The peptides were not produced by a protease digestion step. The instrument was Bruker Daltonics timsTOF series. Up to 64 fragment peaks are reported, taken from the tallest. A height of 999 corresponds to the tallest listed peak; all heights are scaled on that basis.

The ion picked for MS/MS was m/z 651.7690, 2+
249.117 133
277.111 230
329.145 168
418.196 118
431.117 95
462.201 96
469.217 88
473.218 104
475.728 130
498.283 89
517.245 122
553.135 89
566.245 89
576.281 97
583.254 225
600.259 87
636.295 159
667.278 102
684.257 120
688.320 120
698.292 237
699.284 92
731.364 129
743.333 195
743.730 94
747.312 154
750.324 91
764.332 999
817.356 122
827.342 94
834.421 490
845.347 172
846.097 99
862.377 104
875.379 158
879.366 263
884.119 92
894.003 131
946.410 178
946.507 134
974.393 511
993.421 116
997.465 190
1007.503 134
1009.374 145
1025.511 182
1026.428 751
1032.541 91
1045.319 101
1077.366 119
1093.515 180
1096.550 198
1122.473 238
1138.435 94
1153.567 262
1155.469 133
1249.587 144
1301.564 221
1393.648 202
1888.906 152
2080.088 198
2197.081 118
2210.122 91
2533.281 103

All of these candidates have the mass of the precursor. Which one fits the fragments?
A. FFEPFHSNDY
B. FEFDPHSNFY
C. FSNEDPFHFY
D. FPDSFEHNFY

Choose B, FEFDPHSNFY. Matching the b and y ions to the spectrum gives 2 for A, 8 for B, 3 for C and 3 for D.

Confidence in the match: 0.99
Identified fragments:
ion	m/z
y2	329.145
y5	667.278
y6	764.332
y7	879.366
y8	1026.428
y9	1155.469
b2	277.111
b8	974.393
y6-NH3	747.312
y9-NH3	1138.435
a2	249.117
a8	946.410
int(PHSNF)	583.254